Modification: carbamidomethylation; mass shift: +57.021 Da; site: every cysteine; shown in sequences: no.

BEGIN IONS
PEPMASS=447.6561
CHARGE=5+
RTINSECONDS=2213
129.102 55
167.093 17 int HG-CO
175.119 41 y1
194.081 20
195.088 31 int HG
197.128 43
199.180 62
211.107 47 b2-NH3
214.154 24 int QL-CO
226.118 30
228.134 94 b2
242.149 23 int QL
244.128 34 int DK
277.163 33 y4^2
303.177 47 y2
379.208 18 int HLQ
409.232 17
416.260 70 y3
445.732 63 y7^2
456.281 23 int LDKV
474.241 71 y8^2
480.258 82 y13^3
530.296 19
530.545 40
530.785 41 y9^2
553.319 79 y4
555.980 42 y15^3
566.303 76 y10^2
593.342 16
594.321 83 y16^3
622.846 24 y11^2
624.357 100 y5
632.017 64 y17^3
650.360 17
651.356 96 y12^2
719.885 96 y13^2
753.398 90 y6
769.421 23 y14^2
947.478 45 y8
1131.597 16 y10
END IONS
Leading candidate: VQLLDKVHGLALGHEAHLQR [99%]
PTMs: none | Monoisotopic mass: 2233.2444 Da | Protein: EMILIN-3 (EMILIN3, Q9NT22) | Location: 266-285 | Neutral mass: 2233.244 Da | Stretches of unproven order: V1-Q2

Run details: The biological source of the sample is Homo sapiens. Experimental condition: clinical group: histologically normal; time: fetal; material: testis; extract: basic reversed-phase peptide fractionation; method: basic reversed-phase fractionation, LTQ Orbitrap Elite; fraction: 01. Digest: trypsin. The data were collected using HCD fragmentation.